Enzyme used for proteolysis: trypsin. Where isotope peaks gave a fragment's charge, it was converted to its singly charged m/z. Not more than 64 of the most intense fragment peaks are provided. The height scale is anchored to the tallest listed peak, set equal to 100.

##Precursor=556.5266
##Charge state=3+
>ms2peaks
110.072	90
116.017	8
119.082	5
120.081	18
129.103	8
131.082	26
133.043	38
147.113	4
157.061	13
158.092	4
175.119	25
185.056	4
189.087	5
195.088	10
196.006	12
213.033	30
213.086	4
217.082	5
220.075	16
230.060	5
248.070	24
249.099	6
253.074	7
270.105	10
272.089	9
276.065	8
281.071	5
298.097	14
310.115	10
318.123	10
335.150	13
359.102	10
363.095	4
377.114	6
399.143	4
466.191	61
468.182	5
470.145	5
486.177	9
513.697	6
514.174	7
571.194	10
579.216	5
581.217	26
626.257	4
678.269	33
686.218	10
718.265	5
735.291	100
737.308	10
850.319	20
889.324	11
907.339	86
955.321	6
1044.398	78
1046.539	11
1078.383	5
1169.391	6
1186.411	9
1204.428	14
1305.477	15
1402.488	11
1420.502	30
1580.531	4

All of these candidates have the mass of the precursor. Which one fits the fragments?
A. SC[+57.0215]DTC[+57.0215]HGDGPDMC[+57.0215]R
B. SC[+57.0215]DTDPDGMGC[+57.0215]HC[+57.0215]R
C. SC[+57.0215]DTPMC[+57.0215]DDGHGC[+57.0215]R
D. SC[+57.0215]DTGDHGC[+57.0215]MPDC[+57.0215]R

A, SC[+57.0215]DTC[+57.0215]HGDGPDMC[+57.0215]R.

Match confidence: 99%
Peaks accounted for: 110.07 Imm-H, 133.04 Imm-C(cam), 158.09 y1-NH3, 175.12 y1, 189.09 int. DT-CO, 195.09 int. HG, 213.09 int. PD, 217.08 int. DT, 220.08 a2, 230.06 b2-H2O, 248.07 b2, 276.07 int. C[+57.0215]D, 298.10 int. C[+57.0215]H, 310.12 int. HGD, 318.12 y2-NH3, 335.15 y2, 359.10 int. C[+57.0215]DT-H2O, 363.10 b3, 377.11 int. C[+57.0215]DT, 399.14 int. TC[+57.0215]H, 466.19 y3, 470.15 int. C[+57.0215]HGD, 513.70 y9-H2O^2, 514.17 int. DTC[+57.0215]H, 581.22 y4, 678.27 y5, 718.27 y6-NH3, 735.29 y6, 850.32 y7, 889.32 y8-H2O, 907.34 y8, 1044.40 y9, 1186.41 y10-H2O, 1204.43 y10, 1305.48 y11, 1402.49 y12-H2O, 1420.50 y12, 1580.53 y13